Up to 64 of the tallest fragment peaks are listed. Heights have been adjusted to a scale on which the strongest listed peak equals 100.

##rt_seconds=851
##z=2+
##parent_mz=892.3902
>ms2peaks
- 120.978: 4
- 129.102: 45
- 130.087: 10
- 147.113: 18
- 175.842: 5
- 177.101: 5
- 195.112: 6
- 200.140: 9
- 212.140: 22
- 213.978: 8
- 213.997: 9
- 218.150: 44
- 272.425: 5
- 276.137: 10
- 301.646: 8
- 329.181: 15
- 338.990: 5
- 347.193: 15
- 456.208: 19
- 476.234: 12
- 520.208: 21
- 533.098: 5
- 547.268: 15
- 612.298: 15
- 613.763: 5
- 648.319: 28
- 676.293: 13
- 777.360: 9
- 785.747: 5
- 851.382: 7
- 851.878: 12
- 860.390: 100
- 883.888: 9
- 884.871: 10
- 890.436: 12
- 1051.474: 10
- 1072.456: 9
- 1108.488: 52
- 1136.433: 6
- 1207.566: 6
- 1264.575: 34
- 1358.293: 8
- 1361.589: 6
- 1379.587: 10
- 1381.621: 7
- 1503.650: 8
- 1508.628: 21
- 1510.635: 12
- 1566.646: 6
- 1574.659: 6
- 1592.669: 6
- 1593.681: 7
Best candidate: KM[+15.9949]EDGVGC[+58.0055]LETAEEAK (high)
Organism: Mus musculus
Fragment annotation:
  147.113 y1+
  218.150 y2+
  347.193 y3+
  476.234 y4+
  547.268 y5+
  648.319 y6+
  777.360 y7+
  890.436 y8+
  1051.474 y9+
  1108.488 y10+
  1207.566 y11+
  1264.575 y12+
  1379.587 y13+
  1508.628 y14+
  276.137 b2+
  520.208 b4+
  676.293 b6+
  1566.646 b14+
  129.102 y1-H2O+
  130.087 y1-NH3+
  200.140 y2-H2O+
  329.181 y3-H2O+
  1361.589 y13-H2O+
  212.140 b2-CH4SO+
  456.208 b4-CH4SO+
  612.298 b6-CH4SO+
  1072.456 b10-CH4SO+
  860.390 precursor-CH4SO++
  883.888 precursor-NH3++

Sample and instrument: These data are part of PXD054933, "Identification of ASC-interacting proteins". organism=Mus musculus. Experimental condition: material: bone marrow-derived macrophages; genotype: Asc knockout; treatment: LPS plus ATP; dose: LPS 500 ng/mL, ATP 5 mM; extract: anti-ASC immunoprecipitation. The peptides result from digestion with trypsin. The mass spectrometer used was Q Exactive HF, with HCD as the fragmentation method.